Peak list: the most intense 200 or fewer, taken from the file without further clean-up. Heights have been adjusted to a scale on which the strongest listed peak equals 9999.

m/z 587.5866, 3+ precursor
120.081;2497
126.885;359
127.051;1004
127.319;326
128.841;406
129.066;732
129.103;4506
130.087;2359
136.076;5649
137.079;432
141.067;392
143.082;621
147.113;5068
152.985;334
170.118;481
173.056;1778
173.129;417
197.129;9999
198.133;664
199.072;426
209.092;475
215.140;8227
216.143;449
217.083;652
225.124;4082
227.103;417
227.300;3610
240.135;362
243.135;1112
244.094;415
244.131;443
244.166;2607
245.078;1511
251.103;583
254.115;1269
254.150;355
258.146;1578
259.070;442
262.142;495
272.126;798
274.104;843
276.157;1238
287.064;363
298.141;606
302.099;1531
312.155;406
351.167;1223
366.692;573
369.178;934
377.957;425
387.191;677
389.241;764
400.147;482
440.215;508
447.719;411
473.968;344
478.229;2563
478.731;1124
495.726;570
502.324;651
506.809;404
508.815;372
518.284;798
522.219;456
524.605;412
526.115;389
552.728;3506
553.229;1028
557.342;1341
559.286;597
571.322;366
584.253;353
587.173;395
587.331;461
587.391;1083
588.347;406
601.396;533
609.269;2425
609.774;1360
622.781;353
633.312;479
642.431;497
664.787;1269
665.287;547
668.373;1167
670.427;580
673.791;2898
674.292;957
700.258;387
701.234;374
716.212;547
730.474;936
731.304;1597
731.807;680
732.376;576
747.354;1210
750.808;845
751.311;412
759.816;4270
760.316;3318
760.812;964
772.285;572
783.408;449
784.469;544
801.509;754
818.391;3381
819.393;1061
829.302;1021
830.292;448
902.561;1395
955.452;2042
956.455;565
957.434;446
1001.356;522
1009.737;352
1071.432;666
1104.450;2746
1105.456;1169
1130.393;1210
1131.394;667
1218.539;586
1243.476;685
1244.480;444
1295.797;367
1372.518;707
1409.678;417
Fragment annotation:
y1 147.11
y2 276.16
y3 389.24
y4 518.28
y5 633.31
y6 747.35
y7 818.39
y8 955.45
y8^2 478.23
y9 1104.45
y9^2 552.73
y10^2 609.27
y11^2 673.79
y12^2 731.30
y13^2 759.82
b2 243.14
b11 1243.48
b12 1372.52
y1-18 129.10
y1-17 130.09
y2-18 258.15
y11-18^2 664.79
y13-18^2 750.81
b2-18 225.12
a2 215.14
internal-GN[Deamidated] 173.06
internal-N[Deamidated]E-28 217.08
internal-N[Deamidated]E 245.08
internal-C[Methylthio]H-28 259.07
internal-C[Methylthio]H 287.06
internal-GN[Deamidated]E 302.10
internal-IC[Methylthio]H 400.15
a2 iso1 216.14
y8^2 iso1 478.73
y9^2 iso1 553.23
y10^2 iso1 609.77
y11-18^2 iso1 665.29
y11^2 iso1 674.29
y12^2 iso1 731.81
y13-18^2 iso1 751.31
y13^2 iso1 760.32
y13^2 iso2 760.81
y7 iso1 819.39
y8 iso1 956.46
y9 iso1 1105.46
b11 iso1 1244.48
Peptide candidates:
1. ELGN[Deamidated]EIC[Methylthio]HANDELEK | 0.99
Modified residues: deamidation on N4 and methylthio (MMTS) blocking on C7 | Explained intensity: 54% | From protein: Transcription factor GTE6 (GTE6, Q9FT54) | Taxon: Arabidopsis thaliana | Residues the ladder does not order: E1-L2

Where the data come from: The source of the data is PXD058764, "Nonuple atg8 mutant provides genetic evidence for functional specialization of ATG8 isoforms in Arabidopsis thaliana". Species sampled: Arabidopsis thaliana. The protease used was trypsin. How were the spectra acquired? On Orbitrap Exploris 480, using HCD.